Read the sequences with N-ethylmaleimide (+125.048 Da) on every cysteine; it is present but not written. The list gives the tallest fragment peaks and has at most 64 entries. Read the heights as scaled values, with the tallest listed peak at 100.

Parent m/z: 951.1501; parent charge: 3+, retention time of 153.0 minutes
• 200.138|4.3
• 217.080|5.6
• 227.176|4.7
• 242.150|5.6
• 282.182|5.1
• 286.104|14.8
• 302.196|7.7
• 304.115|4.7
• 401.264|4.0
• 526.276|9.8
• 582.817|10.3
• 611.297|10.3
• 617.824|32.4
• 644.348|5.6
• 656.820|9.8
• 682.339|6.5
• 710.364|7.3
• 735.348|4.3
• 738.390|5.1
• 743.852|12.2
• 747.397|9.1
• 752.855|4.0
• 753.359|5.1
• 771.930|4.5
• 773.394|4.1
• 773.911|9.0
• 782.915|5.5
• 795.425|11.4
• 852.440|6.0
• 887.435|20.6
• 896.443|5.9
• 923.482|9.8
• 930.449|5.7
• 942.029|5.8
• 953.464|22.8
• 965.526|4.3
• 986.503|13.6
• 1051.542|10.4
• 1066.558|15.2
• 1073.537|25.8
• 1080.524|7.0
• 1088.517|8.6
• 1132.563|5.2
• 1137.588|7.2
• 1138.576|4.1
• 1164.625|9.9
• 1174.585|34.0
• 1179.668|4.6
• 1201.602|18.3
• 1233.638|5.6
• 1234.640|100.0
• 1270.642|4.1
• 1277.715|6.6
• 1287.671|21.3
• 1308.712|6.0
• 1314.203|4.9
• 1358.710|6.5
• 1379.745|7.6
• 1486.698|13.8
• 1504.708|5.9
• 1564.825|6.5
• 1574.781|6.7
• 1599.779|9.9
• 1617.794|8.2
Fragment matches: 611.297: y4 | 710.364: y5 | 896.443: y6 | 953.464: y7 | 1066.558: y8 | 1137.588: y9 | 1234.640: y10 | 617.824: y10²⁺ | 930.449: b8 | 1088.517: b10 | 1201.602: b11 | 1504.708: b14 | 752.855: b14²⁺ | 1617.794: b15 | 773.394: y13-H2O²⁺ | 1486.698: b14-H2O | 743.852: b14-H2O²⁺ | 1599.779: b15-H2O | 217.080: int SE | 242.150: int ALG | 282.182: int IPA | 286.104: int SES-H2O | 304.115: int SES | 753.359: b14²⁺ iso1
Candidates, best first:
  SSPFFNHLSAISESIPALGWVCVEK[Label:13C(6)15N(2)], very likely
Intensity explained: 49%; Cleavages seen: 11 of 24; Source protein: Adenylyl cyclase-associated protein (capt, Q9VPX6); Position in protein: 442-466; Species: Drosophila melanogaster; Precursor neutral mass: 2850.428 Da; Order taken from the database: S1-L8, S9-A10, S12-S14, C22-K25

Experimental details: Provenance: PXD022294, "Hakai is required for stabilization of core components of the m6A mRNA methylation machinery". The sample originates from Drosophila melanogaster. Recorded for this sample: strain: S2R+; material: cells; silac mix: Hakai knockdown (heavy) vs lacZ control knockdown (light), forward. The digest was prepared with trypsin. Data were collected with HCD fragmentation on Q Exactive Plus.